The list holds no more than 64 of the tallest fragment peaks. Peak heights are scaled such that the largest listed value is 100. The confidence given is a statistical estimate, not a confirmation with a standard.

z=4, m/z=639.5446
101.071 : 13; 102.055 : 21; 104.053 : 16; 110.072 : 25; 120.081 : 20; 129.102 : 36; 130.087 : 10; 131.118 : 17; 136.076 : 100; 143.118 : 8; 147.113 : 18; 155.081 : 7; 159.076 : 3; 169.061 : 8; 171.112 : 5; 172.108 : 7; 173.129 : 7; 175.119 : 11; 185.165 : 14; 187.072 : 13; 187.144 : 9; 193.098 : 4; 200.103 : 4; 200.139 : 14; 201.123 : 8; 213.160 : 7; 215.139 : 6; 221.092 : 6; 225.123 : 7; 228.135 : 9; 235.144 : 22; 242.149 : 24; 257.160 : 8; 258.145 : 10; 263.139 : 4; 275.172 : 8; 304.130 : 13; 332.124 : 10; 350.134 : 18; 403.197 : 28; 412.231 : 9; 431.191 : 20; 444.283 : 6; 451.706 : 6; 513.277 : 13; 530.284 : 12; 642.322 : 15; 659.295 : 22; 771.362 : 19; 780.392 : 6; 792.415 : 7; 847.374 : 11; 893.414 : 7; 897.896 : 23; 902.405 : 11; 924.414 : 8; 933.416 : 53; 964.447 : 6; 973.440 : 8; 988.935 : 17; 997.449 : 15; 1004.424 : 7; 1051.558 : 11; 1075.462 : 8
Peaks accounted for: 101.07 [Imm-Q]; 102.06 [a(1)]; 104.05 [Imm-M]; 110.07 [Imm-H]; 120.08 [Imm-F]; 129.10 [y(1)-H2O]; 130.09 [y(1)-NH3]; 136.08 [Imm-Y]; 147.11 [y(1)]; 159.08 [a(2)]; 169.06 [b(2)-H2O]; 172.11 [int. QA-CO]; 185.17 [int. VL-CO]; 187.07 [b(2)]; 193.10 [int. GY-CO]; 200.10 [int. QA]; 213.16 [int. VL]; 221.09 [int. GY]; 235.14 [int. YV-CO]; 242.15 [int. LQ]; 257.16 [y(2)-H2O]; 258.15 [y(2)-NH3]; 263.14 [int. YV]; 275.17 [y(2)]; 332.12 [b(3)-H2O]; 350.13 [b(3)]; 412.23 [y(3)]; 431.19 [b(4)-H2O]; 451.71 [y(7)++]; 513.28 [y(4)]; 642.32 [y(5)]; 771.36 [y(6)]; 847.37 [y(14)++]; 897.90 [y(15)++]; 902.41 [y(7)]; 924.41 [y(16)-H2O++]; 933.42 [y(16)++]; 973.44 [y(8)]; 988.94 [y(17)-NH3++]; 997.45 [y(17)++]
Peptide matches: {"EGYVLQATC[Carbamidomethyl]ERGFAAMEETHQK": "99%"}
Elemental formula: C108H167N31O37S2 | Mass error: -3.4 ppm | Intensity explained: 73% | Backbone bonds with an ion: 14 of 21 | Measured neutral mass: 2554.149 Da

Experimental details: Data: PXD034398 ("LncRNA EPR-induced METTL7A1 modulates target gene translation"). Organism of origin: Mus musculus. Digestion was done with trypsin. Spectra were acquired on Q Exactive.